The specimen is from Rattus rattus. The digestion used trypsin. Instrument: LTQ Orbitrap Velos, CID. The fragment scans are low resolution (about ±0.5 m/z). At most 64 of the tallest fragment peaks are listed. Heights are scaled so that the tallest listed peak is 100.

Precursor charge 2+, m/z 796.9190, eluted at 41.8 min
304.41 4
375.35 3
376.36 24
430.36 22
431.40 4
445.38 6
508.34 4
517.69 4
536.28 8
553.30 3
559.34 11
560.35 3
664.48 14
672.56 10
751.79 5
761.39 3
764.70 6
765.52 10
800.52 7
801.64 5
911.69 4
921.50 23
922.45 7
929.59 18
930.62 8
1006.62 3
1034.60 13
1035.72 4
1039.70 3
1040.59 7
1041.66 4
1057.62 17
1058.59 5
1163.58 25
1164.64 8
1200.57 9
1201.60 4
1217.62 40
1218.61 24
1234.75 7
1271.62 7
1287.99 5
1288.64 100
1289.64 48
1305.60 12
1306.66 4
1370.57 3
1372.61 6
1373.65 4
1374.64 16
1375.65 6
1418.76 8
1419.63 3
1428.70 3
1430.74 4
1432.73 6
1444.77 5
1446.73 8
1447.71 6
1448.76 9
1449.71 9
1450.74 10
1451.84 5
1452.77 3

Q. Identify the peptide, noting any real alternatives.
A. [+304.2054]-AC[+57.0215]QEQIEAALR
Certainty: 99%

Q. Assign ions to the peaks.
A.
y4	430.36
y5	559.34
y6	672.56
y7	800.52
y8	929.59
y9	1057.62
y10	1217.62
b1	376.36
b2	536.28
b3	664.48
b5	921.50
b6	1034.60
b7	1163.58
b8	1234.75
b9	1305.60
b10	1418.76
y8-H2O	911.69
y9-H2O	1039.70
y9-NH3	1040.59
y10-NH3	1200.57
b9-NH3	1288.64
a2	508.34
a4	765.52
a6	1006.62
y4 M+1	431.40
y5 M+1	560.35
b5 M+1	922.45
y8 M+1	930.62
b6 M+1	1035.72
y9-NH3 M+1	1041.66
y9 M+1	1058.59
b7 M+1	1164.64
y10-NH3 M+1	1201.60
y10 M+1	1218.61
b9-NH3 M+1	1289.64
b9 M+1	1306.66
b10 M+1	1419.63

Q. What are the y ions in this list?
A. y4, y5, y6, y7, y8, y9 and y10.